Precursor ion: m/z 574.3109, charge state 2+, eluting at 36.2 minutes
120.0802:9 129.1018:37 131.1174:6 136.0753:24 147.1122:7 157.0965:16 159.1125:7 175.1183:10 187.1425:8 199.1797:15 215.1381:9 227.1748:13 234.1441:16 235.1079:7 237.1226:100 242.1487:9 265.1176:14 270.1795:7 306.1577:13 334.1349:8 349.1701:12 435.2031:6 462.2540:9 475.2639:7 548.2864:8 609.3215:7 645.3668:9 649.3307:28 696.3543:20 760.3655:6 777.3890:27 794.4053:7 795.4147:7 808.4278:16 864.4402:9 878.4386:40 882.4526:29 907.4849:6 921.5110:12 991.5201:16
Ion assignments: y1 175.1183, y2 306.1577, y3 435.2031, y4 548.2864, y5 649.3307, y6 777.3890, y7 878.4386, y8 991.5201, b2 157.0965, b3 270.1795, y6-NH3 760.3655, a2 129.1018
Candidate peptides:
  GVLTQTLEMR 99%
Modifications: none | Elemental formula: C48H86N14O16S | Precursor mass error: +0.5 ppm | Explained intensity: 35% | Bonds covered: 8 of 9 | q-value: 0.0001 | From protein: DNA topoisomerase 2-binding protein 1 (TOPBP1, Q92547) | Taxon: Homo sapiens

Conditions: Sample species: Homo sapiens. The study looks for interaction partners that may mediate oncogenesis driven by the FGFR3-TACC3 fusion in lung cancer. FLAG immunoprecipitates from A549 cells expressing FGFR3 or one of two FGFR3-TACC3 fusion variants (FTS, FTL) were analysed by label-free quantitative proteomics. Peptides were generated by digestion with trypsin. MS2 spectra: HCD, acquired on Orbitrap Exploris 480.